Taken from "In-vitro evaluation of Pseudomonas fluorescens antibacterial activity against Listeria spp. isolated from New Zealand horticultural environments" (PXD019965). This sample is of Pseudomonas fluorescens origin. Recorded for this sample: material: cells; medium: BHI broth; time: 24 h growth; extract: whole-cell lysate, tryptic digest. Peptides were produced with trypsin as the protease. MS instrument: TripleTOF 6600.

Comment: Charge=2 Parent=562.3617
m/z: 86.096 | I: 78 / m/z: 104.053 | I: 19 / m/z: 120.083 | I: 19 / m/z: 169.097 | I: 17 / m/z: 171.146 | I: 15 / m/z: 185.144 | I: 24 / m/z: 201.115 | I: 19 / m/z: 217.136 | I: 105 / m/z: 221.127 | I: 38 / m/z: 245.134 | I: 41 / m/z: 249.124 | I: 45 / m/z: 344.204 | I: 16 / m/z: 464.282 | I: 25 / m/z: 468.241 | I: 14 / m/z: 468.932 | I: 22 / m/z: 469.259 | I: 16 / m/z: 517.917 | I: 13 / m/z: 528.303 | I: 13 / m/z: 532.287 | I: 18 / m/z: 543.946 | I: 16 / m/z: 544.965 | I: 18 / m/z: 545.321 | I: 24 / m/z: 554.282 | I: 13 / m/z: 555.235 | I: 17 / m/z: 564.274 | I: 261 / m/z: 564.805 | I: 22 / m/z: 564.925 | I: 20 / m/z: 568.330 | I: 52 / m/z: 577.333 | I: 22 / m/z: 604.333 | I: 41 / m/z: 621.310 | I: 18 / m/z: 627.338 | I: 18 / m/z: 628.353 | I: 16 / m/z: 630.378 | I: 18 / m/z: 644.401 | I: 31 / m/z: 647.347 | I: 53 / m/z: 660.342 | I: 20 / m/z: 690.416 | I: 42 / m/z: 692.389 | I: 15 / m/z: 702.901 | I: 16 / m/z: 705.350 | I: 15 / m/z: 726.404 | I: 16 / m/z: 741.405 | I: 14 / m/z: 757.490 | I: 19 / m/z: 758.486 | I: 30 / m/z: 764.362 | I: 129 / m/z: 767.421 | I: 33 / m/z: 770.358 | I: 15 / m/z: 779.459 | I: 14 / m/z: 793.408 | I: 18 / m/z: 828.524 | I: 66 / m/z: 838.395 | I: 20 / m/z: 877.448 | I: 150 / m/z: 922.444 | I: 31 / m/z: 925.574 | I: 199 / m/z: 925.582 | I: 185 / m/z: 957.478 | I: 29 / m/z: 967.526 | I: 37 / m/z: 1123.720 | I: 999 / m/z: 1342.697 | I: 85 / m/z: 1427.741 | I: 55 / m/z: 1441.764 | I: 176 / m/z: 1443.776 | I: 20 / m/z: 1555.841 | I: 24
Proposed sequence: VVPALVELRK, probability 90%
Modified residues: none; Calculated mass: 1122.7125 Da; Matched intensity: 39%; Bonds covered: 4 of 9; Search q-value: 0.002; Measured neutral mass: 1122.709 Da; Order taken from the database: V6-K10
Peak annotations: 644.401 is y5 | 757.490 is y6 +L | 828.524 is y7 +A | 925.582 is y8 +P | 690.416 is b7-H2O | 171.146 is a2 | 1123.720 is precursor | 86.096 is L/I immonium